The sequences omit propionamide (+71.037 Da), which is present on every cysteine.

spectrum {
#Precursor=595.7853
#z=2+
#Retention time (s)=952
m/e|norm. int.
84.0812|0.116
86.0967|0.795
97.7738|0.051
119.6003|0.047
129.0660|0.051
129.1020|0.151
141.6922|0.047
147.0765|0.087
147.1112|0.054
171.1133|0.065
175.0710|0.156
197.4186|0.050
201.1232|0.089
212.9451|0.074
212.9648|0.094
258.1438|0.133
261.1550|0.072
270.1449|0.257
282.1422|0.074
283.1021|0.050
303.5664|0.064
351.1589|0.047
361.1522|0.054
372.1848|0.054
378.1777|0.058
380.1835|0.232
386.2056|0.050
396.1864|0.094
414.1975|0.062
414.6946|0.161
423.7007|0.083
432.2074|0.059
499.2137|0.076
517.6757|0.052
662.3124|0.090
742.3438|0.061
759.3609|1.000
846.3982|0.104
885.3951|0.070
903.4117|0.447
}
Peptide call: SSLGSPGSQENK
Probability: 99%
Mass error: -1.2 ppm
Intensity explained: 81%
Bonds covered: 7 of 11
Protein's organism: Bos taurus
Measured neutral mass: 1189.556 Da
Stretches of unproven order: G7-E10
Assignments: y7 759.3609, L/I immonium 86.0967, y9 903.4117, b3-H2O 270.1449, y7++ 380.1835, y8-H2O++ 414.6946, b2 175.0710, y1-H2O 129.1020, int(SLG) 258.1438, K-NH3 immonium 84.0812, y8 846.3982, y6 662.3124, int(SL) 201.1232, a2 147.0765, y8++ 423.7007, int(PGSQE) 499.2137, y2 261.1550, y9-H2O 885.3951, int(LG) 171.1133, b5-H2O 414.1975, b5 432.2074, y1 147.1112, y3-H2O 372.1848

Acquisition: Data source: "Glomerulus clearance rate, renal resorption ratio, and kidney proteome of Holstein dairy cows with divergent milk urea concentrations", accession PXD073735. This one is from Bos taurus. The study asks why Holstein dairy cows with high milk urea concentrations have lower renal clearance of urea, uric acid and creatinine. It compares renal clearance and the kidney cortex and medulla proteome of 9 high-milk-urea cows with 9 low-milk-urea cows kept on the same diet. Sample details: strain: German Holstein; material: kidney cortex and medulla; medium: total mixed ration, 15% crude protein. Digestion was done with trypsin. Spectra from Q Exactive HF.